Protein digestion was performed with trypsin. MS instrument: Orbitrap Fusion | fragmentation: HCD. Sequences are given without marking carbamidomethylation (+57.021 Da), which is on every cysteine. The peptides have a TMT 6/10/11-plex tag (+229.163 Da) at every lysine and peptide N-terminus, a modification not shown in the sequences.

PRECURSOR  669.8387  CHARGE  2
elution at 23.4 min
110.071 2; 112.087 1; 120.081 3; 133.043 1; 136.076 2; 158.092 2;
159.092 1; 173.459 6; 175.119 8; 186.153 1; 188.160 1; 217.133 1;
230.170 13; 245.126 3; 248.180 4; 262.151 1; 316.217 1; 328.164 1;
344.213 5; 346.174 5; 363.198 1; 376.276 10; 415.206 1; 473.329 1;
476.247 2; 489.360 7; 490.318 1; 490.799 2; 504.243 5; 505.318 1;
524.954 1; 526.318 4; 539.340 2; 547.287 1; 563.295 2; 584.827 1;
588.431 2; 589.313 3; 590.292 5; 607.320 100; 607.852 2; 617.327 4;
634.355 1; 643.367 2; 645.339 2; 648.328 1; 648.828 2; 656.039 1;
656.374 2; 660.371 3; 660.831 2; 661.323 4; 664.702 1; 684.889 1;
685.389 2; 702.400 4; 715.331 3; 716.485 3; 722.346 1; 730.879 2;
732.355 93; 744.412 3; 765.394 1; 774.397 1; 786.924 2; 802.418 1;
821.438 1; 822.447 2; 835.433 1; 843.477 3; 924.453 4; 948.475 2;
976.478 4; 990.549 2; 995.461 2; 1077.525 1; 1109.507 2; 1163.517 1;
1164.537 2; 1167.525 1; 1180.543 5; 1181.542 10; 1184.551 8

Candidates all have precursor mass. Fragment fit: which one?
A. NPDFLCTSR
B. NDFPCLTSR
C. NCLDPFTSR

C
b and y ions with a match: 8 for A, 8 for B and 13 for C.

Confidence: 0.99
Peaks accounted for:
y1 175.119
y2 262.151
y3 363.198
y5 607.320
y6 722.346
y7 835.433
y8 995.461
b1 344.213
b2 504.243
b3 617.327
b4 732.355
b6 976.478
b7 1077.525
y1-NH3 158.092
y2-NH3 245.126
y3-NH3 346.174
y5-H2O 589.313
y5-NH3 590.292
b4-NH3 715.331
a1 316.217
a2 476.247
a6 948.475
precursor-H2O²⁺ 660.831
precursor-NH3²⁺ 661.323
R-NH3 immonium 112.087
F immonium 120.081
C(cam) immonium 133.043
tag ion 230.170